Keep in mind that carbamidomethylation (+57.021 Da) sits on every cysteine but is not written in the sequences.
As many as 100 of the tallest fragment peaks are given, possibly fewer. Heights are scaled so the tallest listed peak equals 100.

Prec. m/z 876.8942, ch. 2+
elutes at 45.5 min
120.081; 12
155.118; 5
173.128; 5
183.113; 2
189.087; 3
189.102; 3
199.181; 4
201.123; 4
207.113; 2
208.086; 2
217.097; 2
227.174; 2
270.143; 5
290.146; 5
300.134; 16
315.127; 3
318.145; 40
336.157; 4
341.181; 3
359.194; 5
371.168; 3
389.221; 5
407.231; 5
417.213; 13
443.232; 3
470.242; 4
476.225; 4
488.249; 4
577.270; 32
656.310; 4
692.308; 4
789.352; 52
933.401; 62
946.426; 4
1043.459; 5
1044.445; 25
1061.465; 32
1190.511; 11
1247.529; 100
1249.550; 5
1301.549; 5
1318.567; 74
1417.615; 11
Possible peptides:
  FSTVAGEQGSPDTWRD 0.99
Formula: C75H109N21O28 | Precursor mass error: -0.7 ppm | Matched intensity: 83% | Cleavages seen: 11 of 15 | Neutral mass: 1751.774 Da | Peptide ends: one end was not made by the enzyme | Residues the ladder does not order: F1-T3, G9-S10, R15-D16
Fragment ions: Imm-F (120.081), internal TV-CO (173.128), internal TV-H2O (183.113), internal ST (189.087), internal TV (201.123), a2+ (207.113), b2-H2O+ (217.097), y2+ (290.146), b3-H2O+ (318.145), b3+ (336.157), internal STVA (359.194), b4-H2O+ (417.213), y3+ (476.225), b5-H2O+ (488.249), y4+ (577.270), y5+ (692.308), y6+ (789.352), y8+ (933.401), b10-H2O+ (946.426), y9+ (1061.465), y10+ (1190.511), y11+ (1247.529), y12-NH3+ (1301.549), y12+ (1318.567), y13+ (1417.615)

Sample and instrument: The digest was prepared with trypsin. Spectra were recorded on Q Exactive using HCD fragmentation.